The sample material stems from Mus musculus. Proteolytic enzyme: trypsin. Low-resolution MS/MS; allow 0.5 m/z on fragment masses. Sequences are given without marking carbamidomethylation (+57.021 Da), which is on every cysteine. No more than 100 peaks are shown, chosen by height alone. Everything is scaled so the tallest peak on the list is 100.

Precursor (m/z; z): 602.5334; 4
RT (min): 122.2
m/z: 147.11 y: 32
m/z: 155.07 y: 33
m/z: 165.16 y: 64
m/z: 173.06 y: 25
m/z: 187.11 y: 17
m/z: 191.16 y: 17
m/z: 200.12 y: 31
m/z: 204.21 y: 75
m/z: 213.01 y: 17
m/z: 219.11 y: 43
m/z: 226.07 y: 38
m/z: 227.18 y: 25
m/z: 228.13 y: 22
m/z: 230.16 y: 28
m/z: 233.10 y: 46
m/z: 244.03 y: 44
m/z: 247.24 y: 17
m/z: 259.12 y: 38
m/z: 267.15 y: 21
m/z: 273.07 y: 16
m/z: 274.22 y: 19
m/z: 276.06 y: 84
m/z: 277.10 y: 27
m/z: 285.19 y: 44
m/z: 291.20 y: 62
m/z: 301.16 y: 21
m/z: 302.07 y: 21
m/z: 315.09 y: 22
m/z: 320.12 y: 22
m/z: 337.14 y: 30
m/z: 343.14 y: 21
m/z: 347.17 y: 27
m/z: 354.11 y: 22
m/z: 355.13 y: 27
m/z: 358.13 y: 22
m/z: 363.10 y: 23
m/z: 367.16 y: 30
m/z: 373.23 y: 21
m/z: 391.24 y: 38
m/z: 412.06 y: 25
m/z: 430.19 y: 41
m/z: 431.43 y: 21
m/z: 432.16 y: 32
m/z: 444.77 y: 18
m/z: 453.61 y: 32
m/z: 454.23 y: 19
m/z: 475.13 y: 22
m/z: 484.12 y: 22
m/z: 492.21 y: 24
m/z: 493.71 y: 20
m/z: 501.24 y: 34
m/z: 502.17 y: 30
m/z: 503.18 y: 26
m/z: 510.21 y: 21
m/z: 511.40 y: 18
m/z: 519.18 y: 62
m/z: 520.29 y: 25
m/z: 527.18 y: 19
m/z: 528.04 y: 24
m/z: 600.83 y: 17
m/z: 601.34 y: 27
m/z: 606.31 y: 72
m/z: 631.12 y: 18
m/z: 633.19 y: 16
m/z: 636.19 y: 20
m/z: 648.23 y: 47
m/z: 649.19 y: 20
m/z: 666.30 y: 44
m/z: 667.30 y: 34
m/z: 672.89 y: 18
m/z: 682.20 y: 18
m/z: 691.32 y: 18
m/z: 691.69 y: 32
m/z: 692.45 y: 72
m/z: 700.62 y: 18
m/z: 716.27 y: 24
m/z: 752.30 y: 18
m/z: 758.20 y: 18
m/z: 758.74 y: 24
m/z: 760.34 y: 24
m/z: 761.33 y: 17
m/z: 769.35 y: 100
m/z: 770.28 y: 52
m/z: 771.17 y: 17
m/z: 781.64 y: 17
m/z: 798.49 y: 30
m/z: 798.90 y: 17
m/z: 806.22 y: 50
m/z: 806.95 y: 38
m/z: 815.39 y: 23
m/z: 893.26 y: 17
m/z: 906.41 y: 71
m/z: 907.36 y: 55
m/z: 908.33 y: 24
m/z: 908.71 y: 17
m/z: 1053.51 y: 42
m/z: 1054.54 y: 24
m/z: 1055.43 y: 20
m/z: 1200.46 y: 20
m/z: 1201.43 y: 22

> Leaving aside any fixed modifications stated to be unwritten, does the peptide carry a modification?
No modifications to list.

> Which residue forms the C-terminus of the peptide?
K, that is, lysine.

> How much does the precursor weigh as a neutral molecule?
It is 2406.104 Da, since (m/z − 1.00728) × 4 gives that value.

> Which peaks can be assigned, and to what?
147.11,y1 +K
204.21,y2 +G
291.20,y3 +S
492.21,y5 +SN
606.31,y6 +N
769.35,y7 +Y
906.41,y8 +H
1053.51,y9 +F
1200.46,y10 +F
700.62,y12^2 +QA
276.06,b2 +FQ
347.17,b3 +A
519.18,b5 +TA
666.30,b6 +F
187.11,y2-17
752.30,y7-17
259.12,b2-17
430.19,b4-18
501.24,b5-18
520.29,b5 13C
770.28,y7 13C
1054.54,y9 13C

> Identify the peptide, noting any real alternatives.
FQATAFLNDQAFFHYNSNSGK (confident)

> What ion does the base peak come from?
You are looking at y7 at m/z 769.35, which corresponds to the last 7 residues (YNSNSGK), charge 1+.

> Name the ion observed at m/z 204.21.
m/z 204.21: y2, the last 2 residues (GK), charge 1+.

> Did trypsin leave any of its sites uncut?
Zero.